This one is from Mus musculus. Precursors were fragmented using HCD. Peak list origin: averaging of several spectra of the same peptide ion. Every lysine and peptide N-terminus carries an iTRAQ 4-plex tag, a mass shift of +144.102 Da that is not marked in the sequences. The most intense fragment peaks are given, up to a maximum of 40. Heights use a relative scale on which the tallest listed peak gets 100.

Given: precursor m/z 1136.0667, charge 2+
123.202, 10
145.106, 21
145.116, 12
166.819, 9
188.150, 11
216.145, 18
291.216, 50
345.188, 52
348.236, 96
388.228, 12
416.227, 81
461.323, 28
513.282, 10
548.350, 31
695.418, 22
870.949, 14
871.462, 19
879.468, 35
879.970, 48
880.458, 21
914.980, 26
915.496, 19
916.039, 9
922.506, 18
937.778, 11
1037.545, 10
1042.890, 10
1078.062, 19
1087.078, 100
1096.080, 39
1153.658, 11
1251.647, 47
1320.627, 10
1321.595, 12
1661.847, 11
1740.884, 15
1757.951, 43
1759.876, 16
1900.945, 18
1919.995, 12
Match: AEAPPLQREDS(ph)GTFSLGK, 65%; AEAPPLQREDSGT(ph)FSLGK, 35%
Source protein: Interferon-inducible double-stranded RNA-dependent protein kinase activator A (Prkra, Q9WTX2) | Position in protein: 8-25 | Species: Mus musculus
Peak annotations (first sequence): 291.216 (y1), 348.236 (y2), 461.323 (y3), 548.350 (y4), 695.418 (y5), 1661.847 (y13), 216.145 (b1), 345.188 (b2), 416.227 (b3), 513.282 (b4), 1251.647 (b10), 922.506 (y8-H3PO4), 1037.545 (y9-H3PO4), 1740.884 (y14-H2O), 870.949 (y14-H2O^2), 1757.951 (y15-H3PO4), 879.468 (y15-H3PO4^2), 914.980 (y16-H3PO4^2), 188.150 (a1), 388.228 (a3), 1087.078 (parent-H3PO4^2), 145.106 (cleaved tag), 871.462 (y14-H2O^2 iso1), 879.970 (y15-H3PO4^2 iso1), 880.458 (y15-H3PO4^2 iso2), 915.496 (y16-H3PO4^2 iso1)